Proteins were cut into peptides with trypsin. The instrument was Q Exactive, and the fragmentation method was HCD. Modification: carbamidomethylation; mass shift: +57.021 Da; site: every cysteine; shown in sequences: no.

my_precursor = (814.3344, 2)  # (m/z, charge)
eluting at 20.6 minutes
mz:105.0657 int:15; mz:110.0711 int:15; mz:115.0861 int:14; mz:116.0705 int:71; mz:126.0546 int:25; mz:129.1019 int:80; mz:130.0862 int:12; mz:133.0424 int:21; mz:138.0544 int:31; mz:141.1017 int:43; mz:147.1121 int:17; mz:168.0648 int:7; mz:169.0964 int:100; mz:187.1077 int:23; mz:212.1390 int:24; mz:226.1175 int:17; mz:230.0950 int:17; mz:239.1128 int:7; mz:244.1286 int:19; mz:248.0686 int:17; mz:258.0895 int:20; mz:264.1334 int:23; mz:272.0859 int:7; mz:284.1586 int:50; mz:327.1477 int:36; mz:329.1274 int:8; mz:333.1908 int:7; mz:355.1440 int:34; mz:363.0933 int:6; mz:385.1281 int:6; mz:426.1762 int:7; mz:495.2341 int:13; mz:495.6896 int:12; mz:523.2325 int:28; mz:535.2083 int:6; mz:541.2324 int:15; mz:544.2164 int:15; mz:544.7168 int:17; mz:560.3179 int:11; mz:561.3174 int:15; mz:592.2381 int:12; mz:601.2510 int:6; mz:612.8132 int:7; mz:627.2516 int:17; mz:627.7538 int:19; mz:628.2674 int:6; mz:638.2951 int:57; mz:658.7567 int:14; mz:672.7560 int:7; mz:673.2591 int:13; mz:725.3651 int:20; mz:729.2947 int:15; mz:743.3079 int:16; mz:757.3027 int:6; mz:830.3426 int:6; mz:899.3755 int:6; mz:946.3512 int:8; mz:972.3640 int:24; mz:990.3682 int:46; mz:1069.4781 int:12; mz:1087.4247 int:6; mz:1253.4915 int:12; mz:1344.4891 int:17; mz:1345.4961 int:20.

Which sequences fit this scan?
1. SCDKTHTCPPCPAP | 0.99

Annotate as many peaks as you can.
y2-18 (169.0964) | y1 (116.0705) | y6 (638.2951) | y3 (284.1586) | b8 (990.3682) | internal CPP (355.1440) | internal PPCPA (523.2325) | b8-18 (972.3640) | y2 (187.1077) | immonium C(cam) (133.0424) | b11+i (1345.4961) | b2 (248.0686) | b11 (1344.4891) | b9(2+)+i (544.7168) | b9(2+) (544.2164) | immonium H (110.0711) | b6 (729.2947) | b8(2+) (495.6896) | b5 (592.2381) | internal CPA (329.1274) | b11(2+) (672.7560) | y4-18 (426.1762) | b9-18(2+) (535.2083) | b3 (363.0933) | b9 (1087.4247) | b7 (830.3426) | y8 (899.3755)

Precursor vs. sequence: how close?
m/z (calc) = 814.3367; error = -2.8 ppm.

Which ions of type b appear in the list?
b2, b3, b5, b6, b7, b8, b9 and b11.

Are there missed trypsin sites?
The missed-cleavage count is 1, with no cut after K4.

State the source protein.
Immunoglobulin gamma-1 heavy chain (P0DOX5, Homo sapiens), residues 221 to 234; the same sequence is also encoded elsewhere (other genes: 1).